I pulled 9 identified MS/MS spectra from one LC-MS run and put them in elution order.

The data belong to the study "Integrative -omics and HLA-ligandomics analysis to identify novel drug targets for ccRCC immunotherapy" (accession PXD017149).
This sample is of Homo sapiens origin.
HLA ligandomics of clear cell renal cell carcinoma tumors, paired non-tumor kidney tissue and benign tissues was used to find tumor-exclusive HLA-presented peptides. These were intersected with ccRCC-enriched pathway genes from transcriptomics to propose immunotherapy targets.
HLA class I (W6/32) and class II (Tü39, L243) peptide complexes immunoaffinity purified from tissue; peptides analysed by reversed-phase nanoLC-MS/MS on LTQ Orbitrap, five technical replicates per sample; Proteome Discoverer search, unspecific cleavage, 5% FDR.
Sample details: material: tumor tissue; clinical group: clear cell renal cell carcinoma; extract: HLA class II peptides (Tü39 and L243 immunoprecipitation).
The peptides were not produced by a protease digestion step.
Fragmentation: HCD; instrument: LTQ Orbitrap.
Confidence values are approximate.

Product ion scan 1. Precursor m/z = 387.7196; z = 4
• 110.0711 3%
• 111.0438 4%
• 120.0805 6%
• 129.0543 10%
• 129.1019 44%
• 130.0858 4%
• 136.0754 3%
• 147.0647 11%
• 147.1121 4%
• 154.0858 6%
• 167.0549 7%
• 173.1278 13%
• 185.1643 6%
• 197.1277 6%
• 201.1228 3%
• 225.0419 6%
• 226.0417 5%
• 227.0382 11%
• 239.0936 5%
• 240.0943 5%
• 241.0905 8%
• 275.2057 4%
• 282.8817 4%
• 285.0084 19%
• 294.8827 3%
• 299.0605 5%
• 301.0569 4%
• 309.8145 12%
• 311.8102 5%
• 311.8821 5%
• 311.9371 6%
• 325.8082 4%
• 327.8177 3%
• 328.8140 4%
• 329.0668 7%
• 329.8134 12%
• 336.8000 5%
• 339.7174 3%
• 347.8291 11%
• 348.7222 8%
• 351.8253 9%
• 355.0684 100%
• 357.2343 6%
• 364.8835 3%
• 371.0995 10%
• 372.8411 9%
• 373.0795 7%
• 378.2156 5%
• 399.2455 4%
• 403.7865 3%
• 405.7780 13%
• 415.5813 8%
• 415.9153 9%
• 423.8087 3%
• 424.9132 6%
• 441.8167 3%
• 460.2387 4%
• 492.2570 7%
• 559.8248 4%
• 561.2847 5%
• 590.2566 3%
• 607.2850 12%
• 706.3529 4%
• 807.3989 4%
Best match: KGKINSITVDNCKK, fairly high, 90%
Molecular formula: C65H118N20O21S
Theoretical neutral mass: 1546.8501 Da
Intensity explained: 18%
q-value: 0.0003
Ion assignments: y1-H2O (129.1019); y1-NH3 (130.0858); y1 (147.1121); y2 (275.2057); y3 (378.2156); y4 (492.2570); y10++ (561.2847); y5-NH3 (590.2566); y5 (607.2850); y6 (706.3529); y7 (807.3989)

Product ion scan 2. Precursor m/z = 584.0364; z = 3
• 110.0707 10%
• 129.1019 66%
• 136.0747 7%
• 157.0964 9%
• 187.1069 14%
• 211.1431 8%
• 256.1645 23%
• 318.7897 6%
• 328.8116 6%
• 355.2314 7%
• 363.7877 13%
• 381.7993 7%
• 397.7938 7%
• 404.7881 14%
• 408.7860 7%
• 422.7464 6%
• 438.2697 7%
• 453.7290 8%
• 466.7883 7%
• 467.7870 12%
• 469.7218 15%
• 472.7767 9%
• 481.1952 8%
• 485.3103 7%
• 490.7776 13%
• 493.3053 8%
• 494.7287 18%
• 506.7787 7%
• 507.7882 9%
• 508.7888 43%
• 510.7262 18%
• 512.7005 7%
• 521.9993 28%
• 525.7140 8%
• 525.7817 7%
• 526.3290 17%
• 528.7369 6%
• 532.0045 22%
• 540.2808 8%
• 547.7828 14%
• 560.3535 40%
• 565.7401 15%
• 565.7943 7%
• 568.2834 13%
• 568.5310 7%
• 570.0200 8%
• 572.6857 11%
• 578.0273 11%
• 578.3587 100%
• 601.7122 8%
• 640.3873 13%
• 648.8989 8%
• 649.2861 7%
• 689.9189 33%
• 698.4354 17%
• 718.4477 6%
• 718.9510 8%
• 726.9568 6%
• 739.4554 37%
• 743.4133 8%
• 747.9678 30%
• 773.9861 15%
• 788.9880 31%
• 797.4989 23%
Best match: GVVVVIKRRSGQRKPA, fairly high, 90%
Molecular formula: C76H140N28O19
Theoretical neutral mass: 1749.0850 Da
Intensity explained: 49%
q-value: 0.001
Ion assignments: a2 (129.1019); b2 (157.0964); y2 (187.1069); b3 (256.1645); b4 (355.2314); y14+++ (532.0045); p-H2O+++ (578.0273); p-NH3+++ (578.3587); y11-NH3++ (640.3873); y11++ (648.8989); y12-NH3++ (689.9189); y12++ (698.4354); b13++ (718.4477); b13++ iso1 (718.9510); y13-NH3++ (739.4554); y7 (743.4133); y13++ (747.9678); b14-NH3++ (773.9861); y14-NH3++ (788.9880); y14++ (797.4989)

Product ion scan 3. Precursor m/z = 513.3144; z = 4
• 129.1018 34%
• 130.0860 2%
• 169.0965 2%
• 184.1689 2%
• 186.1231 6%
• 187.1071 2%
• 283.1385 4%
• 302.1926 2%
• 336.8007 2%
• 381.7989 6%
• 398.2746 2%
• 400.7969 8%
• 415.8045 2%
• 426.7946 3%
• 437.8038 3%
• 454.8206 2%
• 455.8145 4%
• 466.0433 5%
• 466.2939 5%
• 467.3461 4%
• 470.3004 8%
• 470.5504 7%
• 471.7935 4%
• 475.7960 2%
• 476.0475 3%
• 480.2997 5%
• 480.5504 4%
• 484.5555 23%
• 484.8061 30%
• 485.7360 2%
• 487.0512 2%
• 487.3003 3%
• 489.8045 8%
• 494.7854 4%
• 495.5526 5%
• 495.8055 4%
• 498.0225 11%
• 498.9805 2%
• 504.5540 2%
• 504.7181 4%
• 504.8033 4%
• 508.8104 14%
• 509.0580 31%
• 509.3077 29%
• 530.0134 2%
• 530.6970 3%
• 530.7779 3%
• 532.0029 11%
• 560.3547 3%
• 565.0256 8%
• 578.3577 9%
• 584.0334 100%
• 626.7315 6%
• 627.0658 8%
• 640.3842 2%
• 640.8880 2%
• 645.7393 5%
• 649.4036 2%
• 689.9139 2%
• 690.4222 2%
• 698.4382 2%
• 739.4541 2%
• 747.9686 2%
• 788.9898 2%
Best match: DGKGVVVVIKRRSGQRKPA, fairly high, 90%
Molecular formula: C88H160N32O24
Theoretical neutral mass: 2049.2283 Da
Intensity explained: 65%
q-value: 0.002
Ion assignments: y2-H2O (169.0965); GK internal (186.1231); y2 (187.1071); b3-H2O (283.1385); y17++++ (470.3004); y17++++ iso1 (470.5504); y18++++ (484.5555); y18++++ iso1 (484.8061); b10-NH3++ (489.8045); y13+++ (498.9805); p-H2O++++ (508.8104); p-NH3++++ (509.0580); p-NH3++++ iso1 (509.3077); y14+++ (532.0029); y15+++ (565.0256); y16+++ (584.0334); y17+++ (626.7315); y17+++ iso1 (627.0658); y11-NH3++ (640.3842); y11-NH3++ iso1 (640.8880); y18+++ (645.7393); y12-NH3++ (689.9139); y12++ (698.4382); y13-NH3++ (739.4541); y13++ (747.9686); y14-NH3++ (788.9898)

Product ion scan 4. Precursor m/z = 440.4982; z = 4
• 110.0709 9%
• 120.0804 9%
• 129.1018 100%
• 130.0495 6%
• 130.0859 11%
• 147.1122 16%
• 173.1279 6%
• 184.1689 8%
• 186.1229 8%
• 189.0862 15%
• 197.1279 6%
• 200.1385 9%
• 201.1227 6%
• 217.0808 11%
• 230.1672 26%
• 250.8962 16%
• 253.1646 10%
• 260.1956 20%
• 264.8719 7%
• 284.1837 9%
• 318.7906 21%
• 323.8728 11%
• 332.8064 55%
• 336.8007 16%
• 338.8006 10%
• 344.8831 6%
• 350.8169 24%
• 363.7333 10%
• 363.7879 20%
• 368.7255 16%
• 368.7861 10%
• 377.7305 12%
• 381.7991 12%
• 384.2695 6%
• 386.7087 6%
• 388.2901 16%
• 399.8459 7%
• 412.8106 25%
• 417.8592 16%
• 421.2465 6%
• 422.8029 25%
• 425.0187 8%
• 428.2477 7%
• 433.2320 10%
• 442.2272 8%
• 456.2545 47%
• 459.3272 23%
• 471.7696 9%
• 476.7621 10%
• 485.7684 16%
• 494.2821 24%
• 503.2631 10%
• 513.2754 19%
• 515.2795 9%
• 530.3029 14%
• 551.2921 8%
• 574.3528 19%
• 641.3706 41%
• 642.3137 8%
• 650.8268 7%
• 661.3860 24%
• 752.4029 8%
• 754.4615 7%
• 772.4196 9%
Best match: IRADGKISEQSDAKLK, high, 99%
Molecular formula: C74H131N23O26
Theoretical neutral mass: 1757.9636 Da
Intensity explained: 50%
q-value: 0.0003
Ion assignments: y1-H2O (129.1018); y1-NH3 (130.0859); y1 (147.1122); y4++ (230.1672); b2-NH3 (253.1646); y2 (260.1956); b7-H2O++ (368.7255); b7++ (377.7305); y7-NH3++ (386.7087); y3 (388.2901); b8++ (421.2465); DAKL internal (428.2477); b4 (456.2545); y4 (459.3272); b9-H2O++ (476.7621); b9++ (485.7684); y9++ (503.2631); b5 (513.2754); y10-NH3++ (551.2921); y5 (574.3528); b6 (641.3706); b12-NH3++ (642.3137); b12++ (650.8268); y6 (661.3860); y7-NH3 (772.4196)

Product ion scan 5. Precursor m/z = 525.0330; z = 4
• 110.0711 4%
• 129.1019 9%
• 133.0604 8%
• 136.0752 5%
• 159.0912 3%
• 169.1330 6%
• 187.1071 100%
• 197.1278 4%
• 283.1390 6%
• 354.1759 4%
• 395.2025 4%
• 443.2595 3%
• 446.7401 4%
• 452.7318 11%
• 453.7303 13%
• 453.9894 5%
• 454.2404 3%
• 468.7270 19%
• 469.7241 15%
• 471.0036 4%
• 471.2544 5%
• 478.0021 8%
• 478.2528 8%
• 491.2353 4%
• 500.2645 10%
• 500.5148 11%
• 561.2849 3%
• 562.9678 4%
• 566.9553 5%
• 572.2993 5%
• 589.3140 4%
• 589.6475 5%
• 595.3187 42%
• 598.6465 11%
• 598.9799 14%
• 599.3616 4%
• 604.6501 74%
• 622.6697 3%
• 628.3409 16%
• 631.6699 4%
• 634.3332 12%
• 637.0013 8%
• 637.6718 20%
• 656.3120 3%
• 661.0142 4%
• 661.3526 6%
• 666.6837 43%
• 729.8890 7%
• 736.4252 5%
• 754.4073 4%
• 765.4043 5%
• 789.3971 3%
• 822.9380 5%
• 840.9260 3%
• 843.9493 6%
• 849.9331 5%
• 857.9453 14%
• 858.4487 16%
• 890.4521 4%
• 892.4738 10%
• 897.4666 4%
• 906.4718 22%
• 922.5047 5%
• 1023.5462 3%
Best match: VPGQAHAQVTWHKRGGSLPA, fairly high, 90%
Molecular formula: C93H145N31O25
Theoretical neutral mass: 2096.1028 Da
Intensity explained: 38%
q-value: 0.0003
Ion assignments: immonium H (110.0711); immonium W (159.0912); a2 (169.1330); y2 (187.1071); b2 (197.1278); PGQ internal (283.1390); PGQA internal (354.1759); b8++ (395.2025); PGQAH internal (491.2353); y19++++ (500.2645); y19++++ iso1 (500.5148); y18+++ (634.3332); b18+++ (637.6718); y19+++ (666.6837); y14++ (754.4073); b8 (789.3971); y15++ (822.9380); y16++ (858.4487); b17-H2O++ (890.4521)

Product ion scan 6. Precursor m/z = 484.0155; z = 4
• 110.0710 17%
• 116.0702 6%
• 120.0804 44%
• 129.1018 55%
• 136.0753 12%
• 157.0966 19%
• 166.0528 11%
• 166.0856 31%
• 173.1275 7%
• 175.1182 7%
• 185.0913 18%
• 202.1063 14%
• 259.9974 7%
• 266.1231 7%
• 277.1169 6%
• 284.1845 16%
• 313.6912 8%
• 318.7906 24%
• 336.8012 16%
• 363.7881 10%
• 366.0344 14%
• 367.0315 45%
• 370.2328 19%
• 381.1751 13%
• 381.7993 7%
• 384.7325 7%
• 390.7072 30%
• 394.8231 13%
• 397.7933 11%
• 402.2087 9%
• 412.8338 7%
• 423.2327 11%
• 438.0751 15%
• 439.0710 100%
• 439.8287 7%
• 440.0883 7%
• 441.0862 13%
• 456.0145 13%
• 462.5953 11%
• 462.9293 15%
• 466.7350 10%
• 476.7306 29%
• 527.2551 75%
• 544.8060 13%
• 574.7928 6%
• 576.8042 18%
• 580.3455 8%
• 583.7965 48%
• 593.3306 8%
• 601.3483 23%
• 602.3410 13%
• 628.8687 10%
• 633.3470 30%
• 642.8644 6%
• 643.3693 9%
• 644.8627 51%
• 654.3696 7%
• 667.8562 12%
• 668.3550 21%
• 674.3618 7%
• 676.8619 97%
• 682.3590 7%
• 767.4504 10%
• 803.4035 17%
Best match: IKHQFLLTGDTQGRYR, fairly high, 90%
Molecular formula: C86H137N27O24
Theoretical neutral mass: 1932.0330 Da
Intensity explained: 23%
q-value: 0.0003
Ion assignments: immonium H (110.0710); immonium F (120.0804); immonium Y (136.0753); y1 (175.1182); y6++ (390.7072); y8++ (476.7306); y9++ (527.2551); y10-H2O++ (574.7928); y10++ (583.7965); b5 (654.3696); b6 (767.4504)

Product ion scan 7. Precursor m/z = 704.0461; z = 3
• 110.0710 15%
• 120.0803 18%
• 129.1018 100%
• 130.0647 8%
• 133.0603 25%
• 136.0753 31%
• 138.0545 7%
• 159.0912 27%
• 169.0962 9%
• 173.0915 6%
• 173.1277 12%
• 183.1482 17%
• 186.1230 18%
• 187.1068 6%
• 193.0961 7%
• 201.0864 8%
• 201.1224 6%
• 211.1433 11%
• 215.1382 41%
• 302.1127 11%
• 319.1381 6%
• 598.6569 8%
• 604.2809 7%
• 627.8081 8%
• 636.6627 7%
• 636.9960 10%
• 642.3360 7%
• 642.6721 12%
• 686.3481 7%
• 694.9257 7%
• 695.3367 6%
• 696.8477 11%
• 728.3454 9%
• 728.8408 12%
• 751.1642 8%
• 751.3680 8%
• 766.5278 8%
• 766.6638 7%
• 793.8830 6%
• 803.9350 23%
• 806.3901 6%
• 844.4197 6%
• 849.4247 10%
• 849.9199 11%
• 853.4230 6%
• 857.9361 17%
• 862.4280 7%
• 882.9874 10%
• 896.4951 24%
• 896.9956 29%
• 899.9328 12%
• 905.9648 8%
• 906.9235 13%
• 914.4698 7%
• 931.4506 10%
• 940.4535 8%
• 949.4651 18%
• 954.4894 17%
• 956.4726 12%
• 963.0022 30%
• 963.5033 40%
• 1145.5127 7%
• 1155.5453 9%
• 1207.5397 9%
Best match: GKPIKLTQVEHRAGFEWN, fairly high, 90%
Molecular formula: C96H148N28O26
Theoretical neutral mass: 2109.1120 Da
Intensity explained: 42%
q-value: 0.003
Ion assignments: immonium H (110.0710); immonium F (120.0803); y1 (133.0603); immonium W (159.0912); b2-NH3 (169.0962); b2 (186.1230); y2-NH3 (302.1127); y2 (319.1381); y16+++ (642.3360); y16+++ iso1 (642.6721); y12-H2O++ (728.3454); y12-NH3++ (728.8408); y13++ (793.8830); y14-NH3++ (849.4247); y14-NH3++ iso1 (849.9199); y14++ (857.9361); b16++ (896.4951); b16++ iso1 (896.9956); y15-NH3++ (905.9648); y15++ (914.4698); y16-NH3++ (954.4894); y16++ (963.0022); y16++ iso1 (963.5033); y9 (1145.5127)

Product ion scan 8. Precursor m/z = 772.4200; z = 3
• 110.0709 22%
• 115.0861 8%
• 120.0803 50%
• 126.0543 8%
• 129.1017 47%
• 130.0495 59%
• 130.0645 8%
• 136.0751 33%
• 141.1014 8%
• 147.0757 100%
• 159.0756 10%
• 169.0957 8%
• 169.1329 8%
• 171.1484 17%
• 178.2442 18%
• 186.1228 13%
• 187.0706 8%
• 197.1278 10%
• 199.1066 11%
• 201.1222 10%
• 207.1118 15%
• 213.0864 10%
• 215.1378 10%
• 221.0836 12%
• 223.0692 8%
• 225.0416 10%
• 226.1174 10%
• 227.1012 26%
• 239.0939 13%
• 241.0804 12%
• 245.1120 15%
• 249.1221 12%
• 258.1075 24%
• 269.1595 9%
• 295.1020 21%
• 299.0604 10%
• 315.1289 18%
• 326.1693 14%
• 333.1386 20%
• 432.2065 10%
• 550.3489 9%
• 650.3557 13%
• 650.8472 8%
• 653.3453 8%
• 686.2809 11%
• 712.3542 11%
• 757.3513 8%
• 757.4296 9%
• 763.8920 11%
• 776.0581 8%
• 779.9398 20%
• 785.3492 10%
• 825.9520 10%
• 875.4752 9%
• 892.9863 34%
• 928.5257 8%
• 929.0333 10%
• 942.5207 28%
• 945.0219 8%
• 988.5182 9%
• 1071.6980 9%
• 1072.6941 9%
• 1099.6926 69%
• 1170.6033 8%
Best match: VVGKFSIRLVPNM(ox)TPEVVGEQ, fairly high, 90%
Molecular formula: C103H171N27O31S
Theoretical neutral mass: 2314.2355 Da
Intensity explained: 56%
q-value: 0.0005
Ion assignments: immonium F (120.0803); y1-NH3 (130.0495); y1 (147.0757); GE-CO internal (159.0756); VP-CO internal (169.1329); a2 (171.1484); GK internal (186.1228); GE internal (187.0706); VP internal (197.1278); TP internal (199.1066); SI internal (201.1222); PE internal (227.1012); y2-H2O (258.1075); y3-H2O (315.1289); PEV internal (326.1693); y3 (333.1386); y4 (432.2065); b10++ (550.3489); PNM(ox)TPE internal (686.2809); b14++ (779.9398); b16++ (892.9863); b17++ (942.5207); a10 (1071.6980); a10 iso1 (1072.6941); b10 (1099.6926)

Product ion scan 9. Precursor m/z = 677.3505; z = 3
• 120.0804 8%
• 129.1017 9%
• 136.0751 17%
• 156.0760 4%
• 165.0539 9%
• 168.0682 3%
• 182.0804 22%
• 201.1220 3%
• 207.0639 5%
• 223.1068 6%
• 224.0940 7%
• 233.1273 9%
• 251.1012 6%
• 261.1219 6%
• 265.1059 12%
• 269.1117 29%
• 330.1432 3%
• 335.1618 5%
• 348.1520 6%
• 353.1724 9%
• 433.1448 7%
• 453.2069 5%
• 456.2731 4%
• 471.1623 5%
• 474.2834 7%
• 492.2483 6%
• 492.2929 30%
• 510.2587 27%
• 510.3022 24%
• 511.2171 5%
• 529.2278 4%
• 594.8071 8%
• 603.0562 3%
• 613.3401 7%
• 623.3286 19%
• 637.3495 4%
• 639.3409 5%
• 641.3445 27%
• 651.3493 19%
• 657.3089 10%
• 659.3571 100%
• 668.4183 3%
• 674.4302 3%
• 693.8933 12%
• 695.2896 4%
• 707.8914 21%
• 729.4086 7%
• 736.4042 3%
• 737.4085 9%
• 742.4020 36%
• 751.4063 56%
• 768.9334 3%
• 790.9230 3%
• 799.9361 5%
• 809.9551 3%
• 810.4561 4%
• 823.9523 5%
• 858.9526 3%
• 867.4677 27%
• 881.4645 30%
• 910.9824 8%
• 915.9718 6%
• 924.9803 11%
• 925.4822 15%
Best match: DSGPRRYTIAALLSPYSY, fairly high, 90%
Molecular formula: C92H140N24O28
Theoretical neutral mass: 2029.0269 Da
Intensity explained: 39%
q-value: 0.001
Ion assignments: immonium Y (136.0751); y1 (182.0804); y2-H2O (251.1012); y2 (269.1117); SPY-H2O internal (330.1432); SPY internal (348.1520); y4-H2O (511.2171); y4 (529.2278); b11++ (594.8071); b12++ (651.3493); b13++ (707.8914); b14-H2O++ (742.4020); b14++ (751.4063); b15-H2O++ (790.9230); b15++ (799.9361); b16++ (881.4645); b17-H2O++ (915.9718); b17++ (924.9803); b17++ iso1 (925.4822)